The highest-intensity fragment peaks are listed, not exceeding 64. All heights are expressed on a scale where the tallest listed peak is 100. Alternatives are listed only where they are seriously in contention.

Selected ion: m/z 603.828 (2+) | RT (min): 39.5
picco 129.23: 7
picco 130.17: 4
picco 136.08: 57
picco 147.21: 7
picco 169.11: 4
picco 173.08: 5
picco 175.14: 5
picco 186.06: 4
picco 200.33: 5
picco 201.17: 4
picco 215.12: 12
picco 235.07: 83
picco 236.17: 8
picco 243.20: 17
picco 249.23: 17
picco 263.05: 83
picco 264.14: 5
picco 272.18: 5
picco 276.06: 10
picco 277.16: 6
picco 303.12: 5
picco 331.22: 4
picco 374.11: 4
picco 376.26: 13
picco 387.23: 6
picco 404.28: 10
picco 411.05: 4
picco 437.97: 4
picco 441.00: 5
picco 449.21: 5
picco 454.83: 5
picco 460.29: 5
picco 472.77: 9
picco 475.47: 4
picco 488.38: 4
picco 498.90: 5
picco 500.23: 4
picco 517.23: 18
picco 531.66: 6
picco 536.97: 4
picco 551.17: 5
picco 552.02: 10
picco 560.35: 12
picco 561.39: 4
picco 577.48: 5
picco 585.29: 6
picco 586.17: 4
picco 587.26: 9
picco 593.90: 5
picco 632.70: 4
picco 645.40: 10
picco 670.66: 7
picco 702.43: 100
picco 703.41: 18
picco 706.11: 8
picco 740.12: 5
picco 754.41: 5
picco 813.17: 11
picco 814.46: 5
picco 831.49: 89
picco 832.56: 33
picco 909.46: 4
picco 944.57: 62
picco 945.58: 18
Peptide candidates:
1) VYIEGQLQTR | near certain
Mods: none
Share of listed intensity explained: 69%
Observed mass: 1205.641 Da
Fragment ions:
picco 129.23: 7 n/a
picco 130.17: 4 n/a
picco 136.08: 57 immonium Y
picco 147.21: 7 n/a
picco 169.11: 4 n/a
picco 173.08: 5 n/a
picco 175.14: 5 y1
picco 186.06: 4 n/a
picco 200.33: 5 n/a
picco 201.17: 4 n/a
picco 215.12: 12 n/a
picco 235.07: 83 a2
picco 236.17: 8 n/a
picco 243.20: 17 n/a
picco 249.23: 17 n/a
picco 263.05: 83 b2
picco 264.14: 5 n/a
picco 272.18: 5 n/a
picco 276.06: 10 y2
picco 277.16: 6 n/a
picco 303.12: 5 n/a
picco 331.22: 4 n/a
picco 374.11: 4 n/a
picco 376.26: 13 b3
picco 387.23: 6 y3-NH3
picco 404.28: 10 y3
picco 411.05: 4 n/a
picco 437.97: 4 n/a
picco 441.00: 5 n/a
picco 449.21: 5 n/a
picco 454.83: 5 n/a
picco 460.29: 5 n/a
picco 472.77: 9 y8^2
picco 475.47: 4 n/a
picco 488.38: 4 n/a
picco 498.90: 5 n/a
picco 500.23: 4 y4-NH3
picco 517.23: 18 y4
picco 531.66: 6 n/a
picco 536.97: 4 n/a
picco 551.17: 5 n/a
picco 552.02: 10 n/a
picco 560.35: 12 n/a
picco 561.39: 4 n/a
picco 577.48: 5 n/a
picco 585.29: 6 n/a
picco 586.17: 4 n/a
picco 587.26: 9 n/a
picco 593.90: 5 n/a
picco 632.70: 4 n/a
picco 645.40: 10 y5
picco 670.66: 7 n/a
picco 702.43: 100 y6
picco 703.41: 18 y6 M+1
picco 706.11: 8 n/a
picco 740.12: 5 n/a
picco 754.41: 5 n/a
picco 813.17: 11 n/a
picco 814.46: 5 y7-NH3
picco 831.49: 89 y7
picco 832.56: 33 y7 M+1
picco 909.46: 4 n/a
picco 944.57: 62 y8
picco 945.58: 18 y8 M+1

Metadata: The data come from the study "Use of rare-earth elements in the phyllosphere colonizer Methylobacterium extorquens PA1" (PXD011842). Sample organism: Methylorubrum extorquens PA1. Sample details: strain: PA1; material: bacterial cells; setting: in planta (Arabidopsis thaliana phyllosphere). The sample was digested using trypsin. Spectra from Orbitrap Fusion, fragmentation method HCD. Fragment m/z values are accurate only to about 0.5.